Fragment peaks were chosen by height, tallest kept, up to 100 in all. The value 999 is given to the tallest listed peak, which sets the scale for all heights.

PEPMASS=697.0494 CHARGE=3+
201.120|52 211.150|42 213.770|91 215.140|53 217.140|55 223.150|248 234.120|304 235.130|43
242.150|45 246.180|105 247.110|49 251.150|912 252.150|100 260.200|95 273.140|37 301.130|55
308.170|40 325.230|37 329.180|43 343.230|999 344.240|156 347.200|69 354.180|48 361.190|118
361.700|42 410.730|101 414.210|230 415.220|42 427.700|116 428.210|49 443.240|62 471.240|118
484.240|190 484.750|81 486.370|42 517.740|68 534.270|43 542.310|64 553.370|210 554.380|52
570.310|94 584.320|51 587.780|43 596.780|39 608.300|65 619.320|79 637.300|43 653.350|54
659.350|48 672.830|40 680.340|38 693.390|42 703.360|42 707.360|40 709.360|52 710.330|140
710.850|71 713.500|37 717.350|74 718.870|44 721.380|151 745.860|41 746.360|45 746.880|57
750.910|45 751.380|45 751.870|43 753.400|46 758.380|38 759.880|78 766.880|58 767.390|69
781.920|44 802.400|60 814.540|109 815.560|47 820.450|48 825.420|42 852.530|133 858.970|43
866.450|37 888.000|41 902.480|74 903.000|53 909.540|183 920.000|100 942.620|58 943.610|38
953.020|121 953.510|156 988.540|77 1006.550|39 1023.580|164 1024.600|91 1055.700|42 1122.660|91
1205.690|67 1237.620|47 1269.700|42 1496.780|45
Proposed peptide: LHYLGHVM(+15.99)VNGPTTPIPVK - near certain, 99%
Modified residues: oxidation on M8
Molecular formula: C96H153N25O25S
Error: +3.5 ppm
Bonds covered: 14 of 18
Source protein: Pyruvate carboxylase, mitochondrial (Pc, P52873)
Position in protein: 501-519
Precursor neutral mass: 2088.126 Da
Order not shown by the fragments: P12-T14, P15-I16, V18-K19
Identified fragments: 343.230 y3, 251.150 b2, 414.210 b3, 553.370 y5, 484.240 b8^2, 909.540 y9, 1023.580 y10, 721.380 b6, 852.530 y8, 361.190 b6^2, 246.180 y2, 410.730 b7^2, 920.000 y17^2, 1122.660 y11, 619.320 b11^2, 759.880 b14-H2O^2, 988.540 y18^2, 1205.690 y12-CH4SO, 301.130 int(HY), 709.360 b13-H2O^2, 584.320 b5, 247.110 int(VM(+15.99)), 659.350 y18^3, 820.450 b7, 1237.620 b11, 753.400 y14^2, 781.920 y15^2, 1269.700 y12, 703.360 b6-H2O, 888.000 y17-CH4SO^2, 308.170 int(LGH), 1006.550 y10-NH3

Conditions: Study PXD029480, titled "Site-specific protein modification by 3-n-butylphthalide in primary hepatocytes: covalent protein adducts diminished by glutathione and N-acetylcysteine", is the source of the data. The material is from Rattus norvegicus. Primary rat hepatocyte proteins digested and analysed by LC-MS/MS on a Q Exactive HF-X to identify 3-OH-NBP-modified Cys, Lys and Ser sites. Digestion protease: trypsin. Which instrument? Q Exactive HF-X.